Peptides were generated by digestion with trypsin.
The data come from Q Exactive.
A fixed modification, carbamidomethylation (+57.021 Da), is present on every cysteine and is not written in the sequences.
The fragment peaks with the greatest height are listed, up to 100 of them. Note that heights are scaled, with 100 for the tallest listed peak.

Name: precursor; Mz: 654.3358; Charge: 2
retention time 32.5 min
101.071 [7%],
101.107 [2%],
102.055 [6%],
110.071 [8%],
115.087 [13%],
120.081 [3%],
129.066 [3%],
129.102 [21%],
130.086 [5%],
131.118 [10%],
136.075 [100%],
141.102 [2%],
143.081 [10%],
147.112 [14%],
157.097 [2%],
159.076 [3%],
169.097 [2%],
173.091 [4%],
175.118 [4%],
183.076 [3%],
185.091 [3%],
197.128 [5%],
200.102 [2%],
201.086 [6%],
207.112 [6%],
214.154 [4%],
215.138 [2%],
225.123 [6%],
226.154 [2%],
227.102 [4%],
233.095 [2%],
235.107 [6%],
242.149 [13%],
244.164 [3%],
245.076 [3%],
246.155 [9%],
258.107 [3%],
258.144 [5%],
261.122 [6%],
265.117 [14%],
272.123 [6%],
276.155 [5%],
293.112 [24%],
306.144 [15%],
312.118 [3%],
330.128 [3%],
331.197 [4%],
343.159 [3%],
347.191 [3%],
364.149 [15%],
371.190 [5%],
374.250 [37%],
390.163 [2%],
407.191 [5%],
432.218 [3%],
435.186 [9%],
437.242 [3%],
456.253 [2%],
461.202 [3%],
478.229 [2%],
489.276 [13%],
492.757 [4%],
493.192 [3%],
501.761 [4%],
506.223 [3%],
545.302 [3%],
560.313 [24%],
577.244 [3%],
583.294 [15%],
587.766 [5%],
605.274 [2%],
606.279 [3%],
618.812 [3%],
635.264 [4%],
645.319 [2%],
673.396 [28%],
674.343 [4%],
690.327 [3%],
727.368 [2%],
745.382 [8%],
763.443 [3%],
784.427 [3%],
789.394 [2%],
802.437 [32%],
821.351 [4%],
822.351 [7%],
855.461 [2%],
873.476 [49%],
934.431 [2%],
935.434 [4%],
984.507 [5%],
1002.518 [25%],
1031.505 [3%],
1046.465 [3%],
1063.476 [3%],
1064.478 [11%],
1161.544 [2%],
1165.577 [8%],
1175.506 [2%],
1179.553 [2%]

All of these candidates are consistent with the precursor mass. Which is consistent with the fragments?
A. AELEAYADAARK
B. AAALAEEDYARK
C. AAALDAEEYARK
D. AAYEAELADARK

Chosen: D (AAYEAELADARK).

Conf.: secure
Peak annotations:
  101.107 immonium K
  102.055 immonium E
  115.087 a2
  129.102 y1-H2O
  130.086 y1-NH3
  136.075 immonium Y
  143.081 b2
  147.112 y1
  173.091 internal-EA-CO
  183.076 internal-EA-H2O
  201.086 internal-EA
  207.112 internal-AY-CO
  235.107 internal-AY
  258.107 internal-ADA
  265.117 internal-YE-CO
  293.112 internal-YE
  306.144 b3
  312.118 internal-EAE-H2O
  330.128 internal-EAE
  364.149 internal-AYE
  374.250 y3
  407.191 a4
  435.186 b4
  437.242 y8++
  478.229 a5
  489.276 y4
  492.757 y9-H2O++
  493.192 internal-YEAE
  501.761 y9++
  506.223 b5
  560.313 y5
  583.294 y10++
  618.812 y11++
  635.264 b6
  645.319 parent-H2O++
  673.396 y6
  784.427 y7-H2O
  802.437 y7
  855.461 y8-H2O
  873.476 y8
  984.507 y9-H2O
  1002.518 y9
  1161.544 b11
  1165.577 y10
Another precursor seems to contribute: IQELTDEEAEK/2 at m/z 652.81, with b2 242.149, y2 276.155, y3 347.191, b3 371.190, y5 605.274, y7 821.351, y8 934.431, y9 1063.476